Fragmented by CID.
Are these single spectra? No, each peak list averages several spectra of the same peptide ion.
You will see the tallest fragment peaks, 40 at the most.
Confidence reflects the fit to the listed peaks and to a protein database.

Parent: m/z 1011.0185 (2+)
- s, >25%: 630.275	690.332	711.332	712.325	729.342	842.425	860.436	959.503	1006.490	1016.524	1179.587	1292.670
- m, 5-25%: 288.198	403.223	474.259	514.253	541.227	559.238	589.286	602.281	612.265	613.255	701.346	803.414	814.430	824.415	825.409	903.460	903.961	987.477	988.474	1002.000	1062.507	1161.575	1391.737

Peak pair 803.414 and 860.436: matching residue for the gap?
Gap of 57.022 observed, consistent with residue mass 57.021 for glycine (G).

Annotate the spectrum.
  288.20 y2
  403.22 y3
  474.26 y4
  589.29 y5
  690.33 y6
  803.41 y7
  860.44 y8
  959.50 y9
  1016.52 y10
  1179.59 y11
  1292.67 y12
  1391.74 y13
  903.46 y18^2+
  559.24 b6
  630.28 b7
  729.34 b8
  842.43 b9
  1062.51 b11
  1161.58 b12
  541.23 b6-18
  612.27 b7-18
  613.26 b7-17
  711.33 b8-18
  824.42 b9-18
  987.48 b10-18
  602.28 a7
  701.35 a8
  814.43 a9
  1002.00 precursor-18^2+
  712.33 b8-18 isotope
  825.41 b9-18 isotope
  903.96 y18^2+ isotope
  988.47 b10-18 isotope

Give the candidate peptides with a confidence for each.
SQGASQAVLYGVGLTDADLR
Estimated probability: 99%